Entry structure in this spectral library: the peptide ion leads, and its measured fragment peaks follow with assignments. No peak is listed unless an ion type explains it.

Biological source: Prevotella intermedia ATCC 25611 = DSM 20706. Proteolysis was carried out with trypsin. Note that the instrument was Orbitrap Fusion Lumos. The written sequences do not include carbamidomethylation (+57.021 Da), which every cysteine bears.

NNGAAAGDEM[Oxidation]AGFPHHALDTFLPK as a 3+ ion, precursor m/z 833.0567
1275.685 [27] (y11)
1135.537 [9] (y22²⁺ 13C)
1135.042 [6] (y22²⁺)
1071.011 [17] (y20²⁺)
1041.574 [12] (y9)
1039.008 [8] (y20-CH4SO²⁺)
1035.494 [20] (y19²⁺)
1003.492 [13] (y19-CH4SO²⁺)
999.970 [18] (y18²⁺)
968.473 [14] (y18-CH4SO²⁺ 13C)
967.973 [9] (y18-CH4SO²⁺)
913.941 [5] (y16²⁺)
904.516 [7] (y8)
775.912 [7] (y14²⁺)
671.328 [7] (internal-PHHALD)
638.346 [10] (y11²⁺)
605.367 [12] (y5)
411.162 [11] (b5-NH3)
357.250 [14] (y3)
357.152 [15] (b4)
340.125 [11] (b4-NH3)
286.115 [39] (b3)
269.088 [14] (b3-NH3)
268.104 [5] (b3-H2O)
244.165 [100] (y2)
243.109 [8] (internal-NGA)
235.119 [5] (internal-PH)
229.093 [47] (b2)
226.155 [19] (y2-H2O)
212.066 [22] (b2-NH3)
201.098 [5] (a2)
200.103 [7] (internal-GAA)
147.113 [14] (y1)
129.102 [20] (y1-H2O)
120.080 [12] (imm F)
110.071 [8] (imm H)
ID confidence: near certain, 99%

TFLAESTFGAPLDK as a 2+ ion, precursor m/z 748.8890
1248.644 [14] (y12)
1135.561 [35] (y11)
1064.524 [21] (y10)
1046.510 [4] (y10-H2O)
935.481 [26] (y9)
848.450 [12] (y8)
600.335 [24] (y6)
543.313 [11] (y5)
472.276 [97] (y4)
454.266 [8] (y4-H2O)
433.244 [6] (b4)
397.209 [4] (internal-APLD)
375.224 [4] (y3)
362.207 [21] (b3)
344.197 [3] (b3-H2O)
332.197 [4] (internal-FLA)
326.171 [13] (internal-PLD)
314.171 [3] (internal-LAE)
262.140 [17] (y2)
261.159 [3] (internal-FL)
249.123 [79] (b2)
233.165 [4] (internal-FL-CO)
226.118 [3] (internal-GAP)
221.128 [100] (a2)
211.144 [4] (internal-PL)
201.087 [4] (internal-AE)
185.128 [10] (internal-LA)
183.149 [4] (internal-PL-CO)
157.133 [5] (internal-LA-CO)
147.113 [17] (y1)
130.086 [6] (y1-NH3)
129.102 [8] (y1-H2O)
120.080 [11] (imm F)
ID confidence: very likely, 90%

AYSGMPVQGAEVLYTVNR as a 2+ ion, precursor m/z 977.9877
1445.774 [100] (y13)
1348.726 [21] (y12)
1249.656 [24] (y11)
1232.642 [10] (y11-NH3)
1121.596 [49] (y10)
1064.576 [12] (y9)
993.541 [11] (y8)
864.493 [23] (y7)
765.427 [21] (y6)
652.339 [9] (y5)
489.279 [8] (y4)
379.161 [8] (b4)
361.150 [18] (b4-H2O)
325.187 [16] (internal-PVQ)
285.155 [9] (internal-VQG)
276.102 [10] (internal-SGM)
235.107 [12] (b2)
207.113 [7] (a2)
201.124 [7] (internal-TV)
197.128 [13] (internal-PV)
175.119 [18] (y1)
169.133 [15] (internal-PV-CO)
136.076 [24] (imm Y)
ID confidence: near certain, 99%